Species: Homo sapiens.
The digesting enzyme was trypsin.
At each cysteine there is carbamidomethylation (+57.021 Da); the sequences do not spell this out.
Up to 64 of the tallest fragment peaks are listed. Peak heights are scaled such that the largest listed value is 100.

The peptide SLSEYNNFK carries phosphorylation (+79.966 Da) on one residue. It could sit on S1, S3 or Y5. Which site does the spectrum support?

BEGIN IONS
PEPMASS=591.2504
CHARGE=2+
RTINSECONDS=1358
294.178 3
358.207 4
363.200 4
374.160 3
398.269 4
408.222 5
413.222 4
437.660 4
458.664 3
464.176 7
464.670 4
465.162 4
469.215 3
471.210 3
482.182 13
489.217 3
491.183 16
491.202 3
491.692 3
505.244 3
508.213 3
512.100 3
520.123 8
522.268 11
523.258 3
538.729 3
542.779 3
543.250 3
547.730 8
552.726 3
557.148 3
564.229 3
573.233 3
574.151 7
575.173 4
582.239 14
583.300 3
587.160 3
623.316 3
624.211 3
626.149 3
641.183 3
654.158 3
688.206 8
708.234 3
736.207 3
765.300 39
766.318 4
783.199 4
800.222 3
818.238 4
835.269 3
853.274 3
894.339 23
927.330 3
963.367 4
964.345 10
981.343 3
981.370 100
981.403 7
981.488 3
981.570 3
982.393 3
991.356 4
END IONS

The site turns out to be Y5: SLSEY[+79.9663]NNFK. The fragment evidence, y5 at 765.300 and y6 at 894.339, agrees with Y5 but not with S3. Ion evidence (y5 at 765.300, y6 at 894.339 and y7 at 981.370) fits Y5, not S1.

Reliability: 99%
Identified fragments: 981.370 -> y7, 765.300 -> y5, 894.339 -> y6, 491.183 -> y7²⁺, 582.239 -> prec-H2O²⁺, 482.182 -> y7-H2O²⁺, 522.268 -> y4, 964.345 -> y7-NH3, 547.730 -> y8²⁺, 574.151 -> int SEY[+79.9663]N, 408.222 -> y3, 963.367 -> y7-H2O, 294.178 -> y2, 505.244 -> y4-NH3, 538.729 -> y8-H2O²⁺